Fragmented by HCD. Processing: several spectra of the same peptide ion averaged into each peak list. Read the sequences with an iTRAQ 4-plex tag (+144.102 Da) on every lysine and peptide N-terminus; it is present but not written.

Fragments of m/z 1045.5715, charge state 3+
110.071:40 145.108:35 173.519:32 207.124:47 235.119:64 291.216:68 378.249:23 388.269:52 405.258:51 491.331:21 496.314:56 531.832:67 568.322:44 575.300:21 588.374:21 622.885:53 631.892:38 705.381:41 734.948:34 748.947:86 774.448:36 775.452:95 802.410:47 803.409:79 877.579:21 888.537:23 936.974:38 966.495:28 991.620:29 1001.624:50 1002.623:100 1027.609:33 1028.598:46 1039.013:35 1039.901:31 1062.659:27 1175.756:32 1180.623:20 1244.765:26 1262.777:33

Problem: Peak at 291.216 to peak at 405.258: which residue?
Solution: The gap is 114.042, which matches asparagine (N), residue mass 114.043.

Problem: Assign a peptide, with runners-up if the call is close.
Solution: LKYALNALSPHISEETLNFHYNK
Certainty: 99%
Alternative assignments: none close

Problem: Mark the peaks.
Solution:
110.071 → imm H
145.108 → tag ion
207.124 → internal-PH-CO
235.119 → internal-PH
291.216 → y1
405.258 → y2
496.314 → b6 2+
531.832 → b7 2+
568.322 → y3
588.374 → b8 2+
622.885 → b9-H2O 2+
631.892 → b9 2+
705.381 → y4
748.947 → b11 2+
877.579 → b5
936.974 → y14 2+
966.495 → y6
991.620 → b6
1039.901 → precursor-NH3 3+
1062.659 → b7
1180.623 → y8
1244.765 → b9-H2O
1262.777 → b9

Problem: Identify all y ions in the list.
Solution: y1, y2, y3, y4, y6, y8 and y14.

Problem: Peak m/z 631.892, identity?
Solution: m/z 631.892 is labelled b9 2+, which refers to the first 9 residues (LKYALNALS), charge 2+.

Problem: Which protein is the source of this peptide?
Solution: Superoxide dismutase [Fe] (SODB, Q8IAY6), residues 8 to 30.

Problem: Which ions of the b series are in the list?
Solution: b5, b6, b7, b8, b9 and b11.